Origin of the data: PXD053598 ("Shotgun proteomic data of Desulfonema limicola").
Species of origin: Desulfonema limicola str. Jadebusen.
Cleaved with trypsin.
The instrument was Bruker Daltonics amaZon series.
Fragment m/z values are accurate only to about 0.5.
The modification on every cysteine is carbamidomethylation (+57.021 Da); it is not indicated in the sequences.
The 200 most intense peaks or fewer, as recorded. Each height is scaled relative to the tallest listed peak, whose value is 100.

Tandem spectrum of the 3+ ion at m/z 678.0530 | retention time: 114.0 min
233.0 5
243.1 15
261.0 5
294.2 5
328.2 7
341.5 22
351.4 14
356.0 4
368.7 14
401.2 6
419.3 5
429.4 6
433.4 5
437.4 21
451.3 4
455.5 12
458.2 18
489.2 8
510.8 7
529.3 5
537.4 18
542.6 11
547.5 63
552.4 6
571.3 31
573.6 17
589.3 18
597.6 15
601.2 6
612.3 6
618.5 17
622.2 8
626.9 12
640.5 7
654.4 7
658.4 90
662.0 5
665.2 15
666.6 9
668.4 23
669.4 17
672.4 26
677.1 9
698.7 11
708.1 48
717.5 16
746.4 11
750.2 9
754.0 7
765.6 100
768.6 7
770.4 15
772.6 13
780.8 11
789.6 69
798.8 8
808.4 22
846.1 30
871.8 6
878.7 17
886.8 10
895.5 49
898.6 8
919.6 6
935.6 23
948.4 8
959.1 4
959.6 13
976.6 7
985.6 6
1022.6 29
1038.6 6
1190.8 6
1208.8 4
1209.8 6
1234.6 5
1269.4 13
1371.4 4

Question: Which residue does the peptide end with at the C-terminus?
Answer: K, that is, lysine.

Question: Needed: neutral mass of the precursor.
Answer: 2031.137 Da, i.e. (m/z − 1.00728) × 3.

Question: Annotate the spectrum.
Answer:
976.6 y9
489.2 y9(2+)
537.4 y10(2+)
658.4 y12(2+)
708.1 y13(2+)
789.6 y14(2+)
846.1 y15(2+)
895.5 y16(2+)
597.6 y16(3+)
640.5 y17(3+)
243.1 b2
455.5 b4
717.5 b6
959.6 b8
626.9 b11(2+)
437.4 b4-H2O
1038.6 b9-H2O
672.4 prec-H2O(3+)

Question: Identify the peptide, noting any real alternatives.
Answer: IEVIYVNKPPVINSSMTK (confident)

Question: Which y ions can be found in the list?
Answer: y9, y10, y12, y13, y14, y15, y16 and y17.

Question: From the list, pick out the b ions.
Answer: b2, b4, b6, b8 and b11.

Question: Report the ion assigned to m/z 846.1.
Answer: m/z 846.1 is labelled y15(2+), which refers to the last 15 residues (IYVNKPPVINSSMTK), charge 2+.

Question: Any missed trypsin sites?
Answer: None.